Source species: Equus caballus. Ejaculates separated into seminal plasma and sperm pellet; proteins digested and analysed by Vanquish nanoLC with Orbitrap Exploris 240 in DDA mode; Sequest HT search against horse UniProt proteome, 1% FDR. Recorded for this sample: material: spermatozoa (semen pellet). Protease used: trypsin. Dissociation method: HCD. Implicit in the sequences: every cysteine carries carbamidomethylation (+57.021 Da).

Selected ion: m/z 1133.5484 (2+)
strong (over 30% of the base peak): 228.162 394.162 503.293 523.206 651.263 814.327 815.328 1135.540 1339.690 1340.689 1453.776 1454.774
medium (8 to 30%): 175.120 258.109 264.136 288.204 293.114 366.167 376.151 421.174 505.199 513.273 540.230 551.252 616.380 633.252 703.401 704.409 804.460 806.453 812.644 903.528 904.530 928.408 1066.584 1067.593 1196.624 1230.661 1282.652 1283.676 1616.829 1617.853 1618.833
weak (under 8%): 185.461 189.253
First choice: [Formyl]-TTYEQYLGSEYVTSITNLR [85%]
Modified residues: formylation on the N-terminus
Formula: C100H152N24O36
Monoisotopic mass: 2265.0801 Da
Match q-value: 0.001
Source protein: Lactotransferrin (LTF, O77811)
Position in protein: 661-679
Neutral mass: 2265.082 Da
Order taken from the database: T1-Y3, G8-E10, T13-S14, T16-N17
Ions assigned: {"y1": 175.120, "y2": 288.204, "y4": 503.293, "y5": 616.380, "y7": 804.460, "y8": 903.528, "y9": 1066.584, "y12": 1339.690, "b3": 394.162, "b4": 523.206, "b5": 651.263, "b6": 814.327, "b3-H2O": 376.151, "b4-H2O": 505.199, "b5-H2O": 633.252, "a3": 366.167, "int YEQ": 421.174}